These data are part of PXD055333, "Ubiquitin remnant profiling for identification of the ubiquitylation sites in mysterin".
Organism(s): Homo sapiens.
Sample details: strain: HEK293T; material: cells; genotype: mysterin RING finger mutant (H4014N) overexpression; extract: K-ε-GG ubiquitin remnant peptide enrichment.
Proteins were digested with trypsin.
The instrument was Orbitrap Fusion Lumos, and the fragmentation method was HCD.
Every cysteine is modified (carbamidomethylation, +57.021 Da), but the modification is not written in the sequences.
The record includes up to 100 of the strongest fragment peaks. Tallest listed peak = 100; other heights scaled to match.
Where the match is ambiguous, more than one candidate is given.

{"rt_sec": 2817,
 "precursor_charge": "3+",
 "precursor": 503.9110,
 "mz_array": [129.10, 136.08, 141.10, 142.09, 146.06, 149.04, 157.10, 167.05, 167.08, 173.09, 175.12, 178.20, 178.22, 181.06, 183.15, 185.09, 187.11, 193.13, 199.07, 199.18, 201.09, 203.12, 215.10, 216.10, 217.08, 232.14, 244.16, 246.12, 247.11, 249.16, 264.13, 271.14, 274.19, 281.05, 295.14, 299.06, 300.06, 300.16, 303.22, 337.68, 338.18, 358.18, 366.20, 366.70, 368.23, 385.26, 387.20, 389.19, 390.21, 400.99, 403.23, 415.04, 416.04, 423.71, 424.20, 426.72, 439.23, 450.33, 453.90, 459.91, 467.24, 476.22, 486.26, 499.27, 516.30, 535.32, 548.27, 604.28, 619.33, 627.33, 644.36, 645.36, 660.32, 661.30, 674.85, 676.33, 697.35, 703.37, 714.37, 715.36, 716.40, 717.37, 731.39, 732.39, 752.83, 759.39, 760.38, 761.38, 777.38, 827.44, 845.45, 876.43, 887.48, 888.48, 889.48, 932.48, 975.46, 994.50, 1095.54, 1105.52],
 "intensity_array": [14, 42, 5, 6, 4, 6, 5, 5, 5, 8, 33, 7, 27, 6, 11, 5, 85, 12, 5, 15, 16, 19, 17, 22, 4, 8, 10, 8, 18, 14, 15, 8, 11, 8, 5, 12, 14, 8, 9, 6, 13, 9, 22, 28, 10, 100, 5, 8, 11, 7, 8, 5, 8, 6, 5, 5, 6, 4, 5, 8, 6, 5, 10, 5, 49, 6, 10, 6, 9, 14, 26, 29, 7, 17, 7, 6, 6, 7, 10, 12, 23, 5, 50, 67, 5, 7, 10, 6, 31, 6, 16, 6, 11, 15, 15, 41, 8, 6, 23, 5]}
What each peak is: {"175.12": "y1 +R", "274.19": "y2 +V", "403.23": "y3 +E", "645.36": "y4 +K[+114.0429]", "716.40": "y5 +A", "845.45": "y6 +E", "932.48": "y7 +S", "1095.54": "y8 +Y", "548.27": "y8(2+)", "215.10": "b2 +DV", "827.44": "y6-H2O", "604.28": "y9-NH3(2+)", "187.11": "a2", "136.08": "imm Y"}
Top hit: DVAEYSEAK[+114.0429]EVR
Est. probability: 99%
Calculated monoisotopic mass: 1508.7107 Da
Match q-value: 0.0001
Protein match: Solute carrier family 26 member 6 (SLC26A6, Q9BXS9)
Protein's organism: Homo sapiens
Residues the ladder does not order: D1-V2, A3-E4